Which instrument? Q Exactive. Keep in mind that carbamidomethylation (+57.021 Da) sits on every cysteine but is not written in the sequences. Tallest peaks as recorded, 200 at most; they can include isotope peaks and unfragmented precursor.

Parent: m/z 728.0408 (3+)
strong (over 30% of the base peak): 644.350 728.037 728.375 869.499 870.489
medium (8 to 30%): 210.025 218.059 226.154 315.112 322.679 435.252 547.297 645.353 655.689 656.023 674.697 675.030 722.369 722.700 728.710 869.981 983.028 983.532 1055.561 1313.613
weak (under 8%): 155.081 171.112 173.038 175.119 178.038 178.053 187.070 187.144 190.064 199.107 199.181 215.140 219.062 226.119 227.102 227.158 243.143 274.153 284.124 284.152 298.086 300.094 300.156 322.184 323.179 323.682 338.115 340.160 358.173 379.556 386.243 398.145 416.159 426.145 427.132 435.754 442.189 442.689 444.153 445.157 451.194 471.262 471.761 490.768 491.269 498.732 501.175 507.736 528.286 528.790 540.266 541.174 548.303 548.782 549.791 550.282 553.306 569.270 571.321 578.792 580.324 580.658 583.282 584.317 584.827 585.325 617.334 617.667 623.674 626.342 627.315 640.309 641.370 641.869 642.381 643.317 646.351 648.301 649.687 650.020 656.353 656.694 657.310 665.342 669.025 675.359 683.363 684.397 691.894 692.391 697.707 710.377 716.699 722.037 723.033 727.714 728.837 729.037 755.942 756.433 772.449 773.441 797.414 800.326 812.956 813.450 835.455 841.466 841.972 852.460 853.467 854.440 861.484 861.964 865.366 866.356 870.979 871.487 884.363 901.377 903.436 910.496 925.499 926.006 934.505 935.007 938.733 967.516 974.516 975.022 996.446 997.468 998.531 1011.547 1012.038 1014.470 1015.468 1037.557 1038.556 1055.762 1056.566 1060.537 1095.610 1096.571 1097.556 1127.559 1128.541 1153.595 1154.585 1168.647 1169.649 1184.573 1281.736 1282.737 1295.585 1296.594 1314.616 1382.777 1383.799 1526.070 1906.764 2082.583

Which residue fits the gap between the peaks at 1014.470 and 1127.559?
The gap is 113.089, which matches leucine or isoleucine (L/I), residue mass 113.084.

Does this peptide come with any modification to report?
No modification to report.

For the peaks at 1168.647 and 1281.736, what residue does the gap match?
The gap equals 113.089 and corresponds to leucine or isoleucine (L/I), which has a residue mass of 113.084.

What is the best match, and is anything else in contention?
CGPEGGNKTLLGEPKPPQFR
Match confidence: very strong, 99%

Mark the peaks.
int GP at 155.081; int LG at 171.112; y1+ at 175.119; int EG at 187.070; int TL-CO at 187.144; a2+ at 190.064; int PE-CO at 199.107; int TL at 215.140; b2+ at 218.059; b2+ isotope at 219.062; int PQ at 226.119; int PK at 226.154; int PE at 227.102; int PK isotope at 227.158; int NK at 243.143; y4++ at 274.153; int GPE at 284.124; int LGE at 300.156; b3+ at 315.112; y2+ at 322.184; y5++ at 322.679; y5++ isotope at 323.179; y5++ 2nd isotope at 323.682; a4+ at 416.159; b4-H2O+ at 426.145; y7++ at 435.252; y7++ isotope at 435.754; b9-H2O++ at 442.189; b9-H2O++ isotope at 442.689; b4+ at 444.153; b4+ isotope at 445.157; b9++ at 451.194; y8-H2O++ at 490.768; y8-H2O++ isotope at 491.269; b10-H2O++ at 498.732; b5+ at 501.175; b10++ at 507.736; y9++ at 528.286; y9++ isotope at 528.790; y4+ at 547.297; y4+ isotope at 548.303; int PEGGNK at 583.282; y10++ at 584.827; y10++ isotope at 585.325; y11++ at 641.370; y11++ isotope at 641.869; y5+ at 644.350; y5+ isotope at 645.353; y5+ 2nd isotope at 646.351; b13-H2O++ at 648.301; y18+++ at 655.689; y18+++ isotope at 656.023; y18+++ 2nd isotope at 656.353; y18+++ 3rd isotope at 656.694; b13++ at 657.310; y19+++ at 674.697; y19+++ isotope at 675.030; y19+++ 2nd isotope at 675.359; y12++ at 691.894; y12++ isotope at 692.391; precursor-H2O+++ at 722.037; precursor-NH3+++ at 722.369; precursor-NH3+++ isotope at 722.700; precursor-NH3+++ 2nd isotope at 723.033; precursor+++ at 728.037; precursor+++ isotope at 728.375; precursor+++ 2nd isotope at 728.710; precursor+++ 3rd isotope at 729.037; y13++ at 755.942; y13++ isotope at 756.433; y6+ at 772.449; y6+ isotope at 773.441; b8+ at 800.326; y14++ at 812.956; y14++ isotope at 813.450; y15++ at 841.466; y15++ isotope at 841.972; y7+ at 869.499; y16++ at 869.981; y7+ isotope at 870.489; y7+ 2nd isotope at 871.487; b9-NH3+ at 884.363; b9+ at 901.377; y17-H2O++ at 925.499; y17-H2O++ isotope at 926.006; y17++ at 934.505; y17++ isotope at 935.007; y18-NH3++ at 974.516; y18-NH3++ isotope at 975.022; y18++ at 983.028; y18++ isotope at 983.532; b10-H2O+ at 996.446; y8+ at 998.531; y19++ at 1011.547; b10+ at 1014.470; b10+ isotope at 1015.468; y9-H2O+ at 1037.557; y9+ at 1055.561; y9+ isotope at 1056.566; b11+ at 1127.559; y10+ at 1168.647; y10+ isotope at 1169.649; b12+ at 1184.573; y11+ at 1281.736; y11+ isotope at 1282.737; b13-NH3+ at 1296.594; b13+ at 1313.613; b13+ isotope at 1314.616; y12+ at 1382.777; y12+ isotope at 1383.799